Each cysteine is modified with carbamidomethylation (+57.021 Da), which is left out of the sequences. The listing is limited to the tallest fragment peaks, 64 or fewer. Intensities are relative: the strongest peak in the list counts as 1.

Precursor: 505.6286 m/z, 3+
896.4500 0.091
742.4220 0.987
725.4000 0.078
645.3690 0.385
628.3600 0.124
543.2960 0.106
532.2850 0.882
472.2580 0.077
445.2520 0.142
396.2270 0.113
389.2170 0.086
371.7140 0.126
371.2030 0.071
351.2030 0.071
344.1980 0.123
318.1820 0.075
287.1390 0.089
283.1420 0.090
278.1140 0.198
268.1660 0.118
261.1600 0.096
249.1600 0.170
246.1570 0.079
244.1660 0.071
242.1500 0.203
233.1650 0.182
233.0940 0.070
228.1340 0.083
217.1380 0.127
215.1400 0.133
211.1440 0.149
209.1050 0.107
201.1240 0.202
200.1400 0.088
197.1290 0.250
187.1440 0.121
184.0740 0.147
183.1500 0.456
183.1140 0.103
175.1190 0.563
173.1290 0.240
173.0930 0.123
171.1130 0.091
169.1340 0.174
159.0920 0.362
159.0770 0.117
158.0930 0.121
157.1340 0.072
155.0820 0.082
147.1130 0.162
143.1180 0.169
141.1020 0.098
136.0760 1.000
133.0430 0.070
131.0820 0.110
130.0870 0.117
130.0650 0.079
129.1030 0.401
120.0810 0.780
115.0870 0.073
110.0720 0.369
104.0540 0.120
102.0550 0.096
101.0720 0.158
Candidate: AGIFITAVPLSAQAR (99%)
Modifications: none; Error: +1.5 ppm; Bonds covered: 8 of 14; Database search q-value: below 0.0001; Species: Neurospora crassa; Precursor neutral mass: 1513.864 Da; Order not shown by the fragments: A1-I3, I5-V8, A12-Q13
Fragment matches: y_7 at 742.4220; y_5 at 532.2850; immonium F at 120.0810; y_1 at 175.1190; y_6 at 645.3690; b_3 at 242.1500; a_2 at 101.0720; y_4 at 445.2520; y_7^2 at 371.7140; y_12-H2O^2 at 628.3600; y_1-NH3 at 158.0930; int(AVP) at 268.1660; b_4 at 389.2170; y_2 at 246.1570; y_7-NH3 at 725.4000; int(GIF) at 318.1820

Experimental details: The sample was prepared from Neurospora crassa. Sample conditions: strain: FGSC 2489; genotype: wild type; medium: Vogel's salts, pre-grown on 2% sucrose; treatment: D-galacturonic acid + L-rhamnose; dose: 1 mM each; time: 2 minute. The proteins were cleaved with trypsin. Spectra were acquired on Q Exactive.